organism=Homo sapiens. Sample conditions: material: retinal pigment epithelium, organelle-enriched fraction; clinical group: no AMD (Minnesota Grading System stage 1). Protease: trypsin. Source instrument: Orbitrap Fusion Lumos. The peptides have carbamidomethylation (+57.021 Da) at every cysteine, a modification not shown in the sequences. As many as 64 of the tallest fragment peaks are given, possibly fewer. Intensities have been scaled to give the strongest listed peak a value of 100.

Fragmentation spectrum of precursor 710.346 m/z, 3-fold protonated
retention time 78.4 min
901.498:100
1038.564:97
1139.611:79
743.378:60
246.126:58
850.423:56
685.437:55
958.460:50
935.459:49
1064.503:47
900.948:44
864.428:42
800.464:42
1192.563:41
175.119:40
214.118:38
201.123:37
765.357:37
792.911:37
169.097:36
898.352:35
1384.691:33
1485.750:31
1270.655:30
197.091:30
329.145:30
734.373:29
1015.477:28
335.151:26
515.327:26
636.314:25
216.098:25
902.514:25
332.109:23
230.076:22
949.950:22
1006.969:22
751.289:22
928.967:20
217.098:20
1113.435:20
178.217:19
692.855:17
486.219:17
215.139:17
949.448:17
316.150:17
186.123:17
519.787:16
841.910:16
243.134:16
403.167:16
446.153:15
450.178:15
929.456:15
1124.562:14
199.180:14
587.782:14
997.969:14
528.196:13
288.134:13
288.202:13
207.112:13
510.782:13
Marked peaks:
ion	m/z
y1 +R	175.12
y2 +L	288.20
y4 +NL	515.33
y6 +AV	685.44
y7 +D	800.46
y8 +T	901.50
y9 +H	1038.56
y9(2+)	519.79
y10 +T	1139.61
y11 +M	1270.66
y12 +N	1384.69
y12(2+)	692.86
y13 +T	1485.75
y13(2+)	743.38
y14(2+) +V	792.91
y15(2+) +D	850.42
y16(2+) +T	900.95
y17(2+) +D	958.46
y18(2+) +N	1015.48
b2 +VN	214.12
b3 +D	329.15
y9-18(2+)	510.78
y13-18(2+)	734.37
y15-17(2+)	841.91
y17-18(2+)	949.45
y17-17(2+)	949.95
y18-17(2+)	1006.97
b2-17	197.09
b5-17	528.20
a2	186.12
int(VT)	201.12
int(TN)	216.10
int(ND)	230.08
int(TDV)	316.15
int(DTD)	332.11
int(NDTD)	446.15
Candidate peptides: {"VNDTDVTNMTHTDAVNLLR": "confident"}
PTMs: none
Calculated monoisotopic mass: 2128.0219 Da
Matched intensity: 64%
Bond coverage: 16 of 18
Protein match: Tyrosine-protein phosphatase non-receptor type 13 (PTPN13, Q12923)
Location: 1837-1855
Species: Homo sapiens